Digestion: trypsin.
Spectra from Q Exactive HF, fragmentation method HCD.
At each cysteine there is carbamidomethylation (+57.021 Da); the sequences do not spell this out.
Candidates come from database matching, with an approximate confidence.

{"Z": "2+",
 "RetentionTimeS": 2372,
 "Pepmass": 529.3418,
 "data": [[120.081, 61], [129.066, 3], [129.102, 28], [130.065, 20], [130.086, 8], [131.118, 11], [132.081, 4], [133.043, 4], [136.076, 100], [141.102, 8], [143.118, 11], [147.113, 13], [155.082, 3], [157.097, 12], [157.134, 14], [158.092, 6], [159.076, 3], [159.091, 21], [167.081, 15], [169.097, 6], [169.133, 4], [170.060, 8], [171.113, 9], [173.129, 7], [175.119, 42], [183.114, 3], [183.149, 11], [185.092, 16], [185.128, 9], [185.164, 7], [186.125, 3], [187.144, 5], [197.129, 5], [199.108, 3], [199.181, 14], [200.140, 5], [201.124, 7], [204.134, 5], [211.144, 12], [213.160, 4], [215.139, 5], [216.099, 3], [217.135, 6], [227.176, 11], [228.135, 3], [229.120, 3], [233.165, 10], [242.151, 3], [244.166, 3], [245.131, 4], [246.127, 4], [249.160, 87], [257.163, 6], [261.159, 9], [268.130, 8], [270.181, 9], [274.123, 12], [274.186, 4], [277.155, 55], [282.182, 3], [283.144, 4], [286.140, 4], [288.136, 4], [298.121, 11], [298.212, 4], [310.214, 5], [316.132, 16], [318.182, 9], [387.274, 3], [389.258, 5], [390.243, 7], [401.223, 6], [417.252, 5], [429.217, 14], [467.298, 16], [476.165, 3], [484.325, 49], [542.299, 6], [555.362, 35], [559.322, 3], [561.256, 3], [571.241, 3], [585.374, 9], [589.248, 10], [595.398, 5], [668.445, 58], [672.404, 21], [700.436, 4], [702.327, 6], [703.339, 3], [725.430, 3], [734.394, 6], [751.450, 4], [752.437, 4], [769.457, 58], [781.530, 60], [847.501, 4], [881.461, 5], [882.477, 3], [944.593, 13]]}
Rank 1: IYILAPLVR [uncertain, 50%] / IYLLAPLVR [uncertain, 50%]
These differ only by I and L, which have the same mass.
Measured neutral mass: 1056.669 Da
Ion assignments, taking the likeliest candidate: 136.076 [imm(Y)] | 249.160 [a2] | 781.530 [y7] | 668.445 [y6] | 277.155 [b2] | 484.325 [y4] | 175.119 [y1] | 555.362 [y5] | 467.298 [y4-NH3] | 199.181 [int IL-CO] | 157.134 [int LA-CO] | 944.593 [y8] | 211.144 [int PL] | 183.149 [int PL-CO] | 227.176 [int IL] | 185.128 [int LA] | 141.102 [int AP-CO] | 390.243 [b3] | 185.164 [int LV-CO] | 169.097 [int AP] | 257.163 [y2-NH3] | 158.092 [y1-NH3] | 310.214 [int PLV] | 213.160 [int LV] | 298.212 [int ILA] | 274.186 [y2] | 387.274 [y3] | 282.182 [int LAP]